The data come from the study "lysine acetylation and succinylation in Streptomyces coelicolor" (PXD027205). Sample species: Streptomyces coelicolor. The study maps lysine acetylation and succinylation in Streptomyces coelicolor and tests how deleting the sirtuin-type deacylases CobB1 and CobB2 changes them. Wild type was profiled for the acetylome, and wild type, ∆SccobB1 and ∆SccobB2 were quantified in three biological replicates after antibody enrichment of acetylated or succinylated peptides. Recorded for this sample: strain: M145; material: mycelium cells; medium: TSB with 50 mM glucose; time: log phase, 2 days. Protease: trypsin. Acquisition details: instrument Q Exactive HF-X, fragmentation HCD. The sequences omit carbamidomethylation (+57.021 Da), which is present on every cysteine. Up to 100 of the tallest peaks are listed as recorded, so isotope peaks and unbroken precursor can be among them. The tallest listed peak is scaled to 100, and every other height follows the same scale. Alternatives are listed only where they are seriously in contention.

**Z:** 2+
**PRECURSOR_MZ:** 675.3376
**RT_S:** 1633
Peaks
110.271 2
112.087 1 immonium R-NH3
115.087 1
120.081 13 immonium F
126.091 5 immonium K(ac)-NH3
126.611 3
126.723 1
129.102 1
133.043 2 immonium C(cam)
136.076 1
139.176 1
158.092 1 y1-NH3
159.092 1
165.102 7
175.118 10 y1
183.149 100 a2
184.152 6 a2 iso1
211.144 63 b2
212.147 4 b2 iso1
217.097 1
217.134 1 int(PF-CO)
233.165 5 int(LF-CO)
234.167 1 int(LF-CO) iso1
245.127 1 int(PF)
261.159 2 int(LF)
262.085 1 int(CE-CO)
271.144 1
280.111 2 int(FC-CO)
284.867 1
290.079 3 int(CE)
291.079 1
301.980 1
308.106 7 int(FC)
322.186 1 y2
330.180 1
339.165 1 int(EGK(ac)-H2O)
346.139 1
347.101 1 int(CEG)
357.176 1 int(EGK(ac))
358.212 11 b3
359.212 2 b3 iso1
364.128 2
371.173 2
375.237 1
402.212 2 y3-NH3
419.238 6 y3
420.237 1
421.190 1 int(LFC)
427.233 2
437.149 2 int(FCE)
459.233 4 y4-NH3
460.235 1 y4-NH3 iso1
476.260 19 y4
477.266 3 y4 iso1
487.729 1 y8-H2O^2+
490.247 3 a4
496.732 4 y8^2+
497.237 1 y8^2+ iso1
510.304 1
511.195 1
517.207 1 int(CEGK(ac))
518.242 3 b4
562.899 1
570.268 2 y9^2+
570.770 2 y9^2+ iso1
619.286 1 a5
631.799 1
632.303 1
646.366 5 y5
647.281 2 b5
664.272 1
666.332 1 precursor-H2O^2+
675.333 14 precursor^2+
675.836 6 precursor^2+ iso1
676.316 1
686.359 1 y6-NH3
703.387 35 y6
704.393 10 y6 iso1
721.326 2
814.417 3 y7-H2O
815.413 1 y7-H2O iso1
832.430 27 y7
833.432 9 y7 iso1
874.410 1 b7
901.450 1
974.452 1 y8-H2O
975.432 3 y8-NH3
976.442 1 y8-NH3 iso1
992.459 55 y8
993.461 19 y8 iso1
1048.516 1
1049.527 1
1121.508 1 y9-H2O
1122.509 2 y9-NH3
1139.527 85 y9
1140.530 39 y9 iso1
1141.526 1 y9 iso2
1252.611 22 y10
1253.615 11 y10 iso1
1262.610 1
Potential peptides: {"PLFCEGK(ac)GPFR": "99%"}
Mods: acetylation on K7
Molecular formula: C62H92N16O16S
Monoisotopic mass: 1348.6598 Da
Precursor mass error: +0.6 ppm
Share of listed intensity explained: 93%
Bond coverage: 10 of 10
From protein: Urocanate hydratase (hutU, Q9KZ75)
Location: 346-356
Species: Streptomyces coelicolor